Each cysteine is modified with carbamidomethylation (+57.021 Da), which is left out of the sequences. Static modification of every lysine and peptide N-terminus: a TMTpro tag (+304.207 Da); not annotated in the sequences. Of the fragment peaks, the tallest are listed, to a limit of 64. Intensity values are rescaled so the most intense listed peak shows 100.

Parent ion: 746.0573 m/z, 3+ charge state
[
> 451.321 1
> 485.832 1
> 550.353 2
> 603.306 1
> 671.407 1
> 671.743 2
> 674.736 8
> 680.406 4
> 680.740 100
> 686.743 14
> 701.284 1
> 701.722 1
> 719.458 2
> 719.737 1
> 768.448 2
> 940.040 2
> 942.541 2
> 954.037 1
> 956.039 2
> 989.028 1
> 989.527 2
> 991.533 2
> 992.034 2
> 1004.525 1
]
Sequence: S(ph)NDRLS(ph)ESKK (confidence 0.85)
Chemical formula: C70[13C]21H159N19[15N]6O34P2 | Calculated monoisotopic mass: 2235.1483 Da | Error: +0.8 ppm | Cleavages seen: 4 of 9 | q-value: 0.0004 | Protein: Serine/arginine-rich splicing factor 4 (PF3D7_1022400, Q8IJI0) | Organism: Plasmodium falciparum
Fragment assignments:
451.321 → y(1)
485.832 → y(3)^2
550.353 → y(4)^2
768.448 → y(7)^2
701.284 → b(3)
719.458 → y(7)-H3PO4^2
603.306 → b(3)-H3PO4

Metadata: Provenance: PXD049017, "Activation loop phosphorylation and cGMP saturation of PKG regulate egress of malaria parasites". This one is from Plasmodium falciparum 3D7. Proteins were proteolysed with trypsin. Peptides were fragmented with CID and the spectra were recorded on Orbitrap Eclipse.